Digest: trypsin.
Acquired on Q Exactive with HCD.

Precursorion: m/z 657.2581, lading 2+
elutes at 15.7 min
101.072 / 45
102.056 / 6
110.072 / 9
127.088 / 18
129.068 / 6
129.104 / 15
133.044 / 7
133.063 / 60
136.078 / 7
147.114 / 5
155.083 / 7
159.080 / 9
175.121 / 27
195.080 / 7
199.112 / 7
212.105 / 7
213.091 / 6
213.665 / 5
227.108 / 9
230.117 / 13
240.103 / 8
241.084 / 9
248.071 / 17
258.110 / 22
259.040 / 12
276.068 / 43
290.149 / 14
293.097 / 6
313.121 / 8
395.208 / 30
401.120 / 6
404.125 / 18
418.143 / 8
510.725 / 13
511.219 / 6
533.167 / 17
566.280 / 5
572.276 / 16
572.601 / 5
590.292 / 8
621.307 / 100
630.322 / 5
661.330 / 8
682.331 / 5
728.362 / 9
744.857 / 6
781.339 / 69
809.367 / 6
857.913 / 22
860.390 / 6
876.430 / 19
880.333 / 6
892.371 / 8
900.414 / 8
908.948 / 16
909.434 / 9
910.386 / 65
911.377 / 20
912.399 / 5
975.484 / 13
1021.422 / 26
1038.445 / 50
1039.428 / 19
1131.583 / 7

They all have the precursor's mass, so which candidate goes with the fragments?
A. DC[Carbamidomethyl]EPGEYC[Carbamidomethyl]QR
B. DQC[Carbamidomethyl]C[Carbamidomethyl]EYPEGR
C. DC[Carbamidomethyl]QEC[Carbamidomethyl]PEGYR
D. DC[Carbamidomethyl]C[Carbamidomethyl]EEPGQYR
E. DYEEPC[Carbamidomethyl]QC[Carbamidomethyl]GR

Result: C, DC[Carbamidomethyl]QEC[Carbamidomethyl]PEGYR. Matches among the b and y ions: 3 for A, 4 for B, 9 for C, 3 for D and 1 for E.

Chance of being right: 0.99
Fragment ions: 175.121 is y1; 395.208 is y3; 621.307 is y5; 781.339 is y6; 910.386 is y7; 1038.445 is y8; 276.068 is b2; 404.125 is b3; 533.167 is b4; 892.371 is y7-H2O; 1021.422 is y8-NH3; 510.725 is y8-H2O++; 511.219 is y8-NH3++; 248.071 is a2; 199.112 is internal PE-CO; 227.108 is internal PE; 230.117 is internal QE-CO; 240.103 is internal QE-H2O; 258.110 is internal QE; 418.143 is internal C[Carbamidomethyl]QE; 101.072 is immonium Q; 102.056 is immonium E; 133.044 is immonium C(cam); 136.078 is immonium Y